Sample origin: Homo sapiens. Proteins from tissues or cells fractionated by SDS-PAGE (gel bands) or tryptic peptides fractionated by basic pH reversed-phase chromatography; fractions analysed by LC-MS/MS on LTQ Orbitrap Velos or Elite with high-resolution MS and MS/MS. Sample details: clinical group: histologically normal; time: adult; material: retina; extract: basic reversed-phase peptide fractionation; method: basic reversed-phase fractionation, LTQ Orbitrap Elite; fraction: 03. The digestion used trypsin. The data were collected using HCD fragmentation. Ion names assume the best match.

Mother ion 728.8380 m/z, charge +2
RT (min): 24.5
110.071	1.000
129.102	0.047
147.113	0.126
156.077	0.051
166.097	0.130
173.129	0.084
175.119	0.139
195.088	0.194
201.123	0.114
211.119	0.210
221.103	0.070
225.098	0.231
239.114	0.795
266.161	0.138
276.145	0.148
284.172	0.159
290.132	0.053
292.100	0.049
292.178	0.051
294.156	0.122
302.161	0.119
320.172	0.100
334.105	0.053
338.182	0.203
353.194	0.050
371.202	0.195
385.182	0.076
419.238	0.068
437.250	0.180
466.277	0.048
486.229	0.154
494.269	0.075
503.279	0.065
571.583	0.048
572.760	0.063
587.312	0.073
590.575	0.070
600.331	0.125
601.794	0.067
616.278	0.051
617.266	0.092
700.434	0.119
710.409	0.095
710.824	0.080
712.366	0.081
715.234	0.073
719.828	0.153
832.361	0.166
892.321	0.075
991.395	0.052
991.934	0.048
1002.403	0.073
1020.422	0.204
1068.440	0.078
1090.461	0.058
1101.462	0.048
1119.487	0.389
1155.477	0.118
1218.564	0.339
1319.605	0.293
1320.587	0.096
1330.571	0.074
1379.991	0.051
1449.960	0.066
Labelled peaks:
y1 +K: 147.113
y2 +H: 284.172
y3 +S: 371.202
y4 +D: 486.229
y5 +M: 617.266
y7 +SQ: 832.361
y9 +GM: 1020.422
y10 +V: 1119.487
y11 +V: 1218.564
y12 +T: 1319.605
b2 +HT: 239.114
b3 +V: 338.182
b4 +V: 437.250
b5 +G: 494.269
y1-H2O: 129.102
y2-H2O: 266.161
y3-H2O: 353.194
y9-H2O: 1002.403
b2-H2O: 221.103
b3-H2O: 320.172
b4-H2O: 419.238
a2: 211.119
a5: 466.277
parent-H2O^2: 719.828
internal-TV-CO: 173.129
internal-TV: 201.123
internal-SH: 225.098
internal-MDS: 334.105
immonium H: 110.071
Interpretation: HTVVGMSQMDSHK
Confidence: 0.99
Other candidates: none
Mods: none
Theoretical neutral mass: 1455.6599 Da
Share of listed intensity explained: 67%
Bond coverage: 11 of 12
Taxon: Homo sapiens
Precursor neutral mass: 1455.661 Da
Stretches of unproven order: S7-Q8